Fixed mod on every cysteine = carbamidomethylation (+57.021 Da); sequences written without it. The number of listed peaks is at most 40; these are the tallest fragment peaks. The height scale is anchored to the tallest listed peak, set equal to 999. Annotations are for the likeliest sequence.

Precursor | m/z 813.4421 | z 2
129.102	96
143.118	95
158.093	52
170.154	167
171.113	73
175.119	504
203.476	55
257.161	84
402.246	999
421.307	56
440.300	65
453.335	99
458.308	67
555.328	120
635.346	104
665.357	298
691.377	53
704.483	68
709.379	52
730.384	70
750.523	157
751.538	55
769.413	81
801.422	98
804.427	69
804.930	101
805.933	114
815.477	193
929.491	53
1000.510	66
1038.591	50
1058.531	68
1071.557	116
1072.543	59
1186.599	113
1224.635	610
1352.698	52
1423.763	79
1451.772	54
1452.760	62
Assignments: 175.119 is y1 +R | 402.246 is y4 +GAV | 730.384 is y8 | 801.422 is y9 +A | 929.491 is y10 +Q | 1000.510 is y11 +A | 1071.557 is y12 +A | 1186.599 is y13 +D | 171.113 is b2 +VA | 440.300 is b4 +LR | 555.328 is b5 +D | 1224.635 is b13 | 1352.698 is b15 +GA | 1451.772 is b16 +V | 158.093 is y1-NH3 | 257.161 is y2-NH3 | 143.118 is a2 | 1423.763 is a16 | 804.427 is parent-H2O^2+ | 804.930 is parent-NH3^2+
Proposed sequence: VALRDAAQAAAADGAVR
Match probability: 99%
Alternative assignments: none
Calculated monoisotopic mass: 1624.8645 Da
Precursor neutral mass: 1624.870 Da
Residues whose order the peaks leave open: V1-A2, L3-R4, A10-D13, G14-A15

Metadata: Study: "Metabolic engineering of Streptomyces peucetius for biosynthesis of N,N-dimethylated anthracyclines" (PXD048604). Sample from Streptomyces peucetius subsp. caesius. For digestion, trypsin was used. The fragmentation method was HCD, and the measurements were made on Q Exactive HF.